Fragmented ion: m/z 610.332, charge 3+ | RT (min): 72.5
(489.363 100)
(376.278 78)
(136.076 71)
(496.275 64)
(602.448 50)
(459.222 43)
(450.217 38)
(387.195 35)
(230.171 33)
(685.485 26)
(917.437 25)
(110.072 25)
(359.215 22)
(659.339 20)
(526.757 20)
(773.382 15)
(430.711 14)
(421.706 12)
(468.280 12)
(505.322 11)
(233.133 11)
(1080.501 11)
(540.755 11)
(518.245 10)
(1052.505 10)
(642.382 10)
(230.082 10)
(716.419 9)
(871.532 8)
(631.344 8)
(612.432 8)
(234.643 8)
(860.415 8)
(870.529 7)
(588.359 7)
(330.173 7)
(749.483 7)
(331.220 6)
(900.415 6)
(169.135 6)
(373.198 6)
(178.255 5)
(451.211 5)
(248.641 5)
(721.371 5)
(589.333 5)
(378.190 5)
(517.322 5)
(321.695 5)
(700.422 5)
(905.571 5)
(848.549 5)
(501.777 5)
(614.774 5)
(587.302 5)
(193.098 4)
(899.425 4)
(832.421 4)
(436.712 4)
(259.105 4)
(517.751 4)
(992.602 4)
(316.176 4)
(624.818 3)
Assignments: y1 376.278, y2 489.363, y3 602.448, y4 749.483, b1 359.215, b2 496.275, b2++ 248.641, b3 659.339, b3++ 330.173, b4 773.382, b4++ 387.195, b5 860.415, b5++ 430.711, b6 917.437, b6++ 459.222, b7 1080.501, b7++ 540.755, y4-CH4SO 685.485, y5-CH4SO 848.549, y6-CH4SO 905.571, y7-CH4SO 992.602, b4-H2O++ 378.190, b5-H2O++ 421.706, b6-H2O 899.425, b6-NH3 900.415, b6-H2O++ 450.217, a1 331.220, a2 468.280, a3 631.344, a5 832.421, a7 1052.505, internal-NSG 259.105, imm H 110.072, imm Y 136.076, whole tag 230.171
Matches:
#1 (+229.16)-EHYNSGYM(+15.99)ILK(+229.16) [confident]
Modified residues: a TMT 6/10/11-plex tag on the N-terminus, oxidation on M8 and a TMT 6/10/11-plex tag on K11; Theoretical neutral mass: 1827.9595 Da; Intensity explained: 80%; Taxon: Desulfitobacterium hafniense; Stretches of unproven order: none

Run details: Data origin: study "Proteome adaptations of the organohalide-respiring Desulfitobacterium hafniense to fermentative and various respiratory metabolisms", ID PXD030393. The sample derives from Desulfitobacterium hafniense DCB-2. Protein digestion was performed with trypsin. Peptides were fragmented with HCD and the spectra were recorded on Orbitrap Fusion Lumos.